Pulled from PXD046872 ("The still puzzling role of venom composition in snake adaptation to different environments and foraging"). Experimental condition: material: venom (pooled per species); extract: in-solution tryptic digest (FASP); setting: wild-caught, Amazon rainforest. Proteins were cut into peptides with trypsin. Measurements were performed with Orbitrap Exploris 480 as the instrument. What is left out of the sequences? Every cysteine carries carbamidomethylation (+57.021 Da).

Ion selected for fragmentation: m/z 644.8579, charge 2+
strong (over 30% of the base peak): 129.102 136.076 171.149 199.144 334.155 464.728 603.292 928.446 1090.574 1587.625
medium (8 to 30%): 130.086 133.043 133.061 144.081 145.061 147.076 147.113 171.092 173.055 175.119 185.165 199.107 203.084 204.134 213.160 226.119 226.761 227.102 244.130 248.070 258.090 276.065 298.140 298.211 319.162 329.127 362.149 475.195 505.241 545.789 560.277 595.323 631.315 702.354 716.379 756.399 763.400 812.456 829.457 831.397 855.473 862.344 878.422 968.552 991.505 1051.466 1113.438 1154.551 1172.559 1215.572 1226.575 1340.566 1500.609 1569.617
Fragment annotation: y1+ (147.11), y6+ (763.40), y7+ (878.42), y8+ (991.51), y9+ (1090.57), y9++ (545.79), y10++ (595.32), b2+ (199.14), b3+ (298.21), y1-H2O+ (129.10), y1-NH3+ (130.09), a2+ (171.15), immonium Y (136.08)
Ranked matches: {"VVVLDHGMYKK": "99%"}
Intensity explained: 22% | Bond coverage: 6 of 10 | Precursor neutral mass: 1287.701 Da | Peptide ends: one end was not made by the enzyme | Stretches of unproven order: H6-K10